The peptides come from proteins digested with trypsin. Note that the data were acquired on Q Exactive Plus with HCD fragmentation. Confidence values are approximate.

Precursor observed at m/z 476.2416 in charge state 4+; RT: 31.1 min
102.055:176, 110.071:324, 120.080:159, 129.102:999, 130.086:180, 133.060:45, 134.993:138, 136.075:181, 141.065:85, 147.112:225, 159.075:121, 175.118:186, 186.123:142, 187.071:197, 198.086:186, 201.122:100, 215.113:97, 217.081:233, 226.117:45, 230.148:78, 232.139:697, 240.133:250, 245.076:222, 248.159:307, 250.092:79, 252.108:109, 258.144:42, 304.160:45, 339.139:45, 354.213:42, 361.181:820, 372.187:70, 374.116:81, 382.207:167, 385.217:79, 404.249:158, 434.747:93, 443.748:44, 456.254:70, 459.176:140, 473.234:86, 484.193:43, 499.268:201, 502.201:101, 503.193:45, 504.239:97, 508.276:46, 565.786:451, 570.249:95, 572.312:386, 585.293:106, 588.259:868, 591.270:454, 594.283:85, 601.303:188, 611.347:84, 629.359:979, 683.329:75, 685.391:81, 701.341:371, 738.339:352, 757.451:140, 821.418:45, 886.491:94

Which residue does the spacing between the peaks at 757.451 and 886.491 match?
Between the peaks lies a gap of 129.040, matching glutamate (E), for which the residue mass is 129.043.

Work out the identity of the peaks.
imm. E 102.055, y1-H2O 129.102, y1-NH3 130.086, y1 147.112, b2 186.123, b3-NH3 226.117, y2-H2O 230.148, y2 248.159, y5-NH3^2 258.144, int. KPQ 354.213, b4 372.187, int. DEE 374.116, int. PQGV 382.207, y4 404.249, y8-H2O^2 434.747, y8^2 443.748, b5 473.234, y9-H2O^2 499.268, y9^2 508.276, y10^2 565.786, b6-H2O 570.249, b6 588.259, y11^2 601.303, y6-H2O 611.347, y6 629.359, b7-H2O 683.329, b7 701.341, y7 757.451, y8 886.491

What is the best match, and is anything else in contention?
GKGETDLADEEKPQGVTK
Estimated confidence: confident
Lower-ranked matches: -

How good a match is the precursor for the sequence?
Against the calculated m/z of 476.2417, the error is -0.3 ppm.

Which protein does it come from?
Carbon starvation protein A, putative (VC_0687, Q9KU42), residues 475 to 492.

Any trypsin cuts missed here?
1 in total, after K2.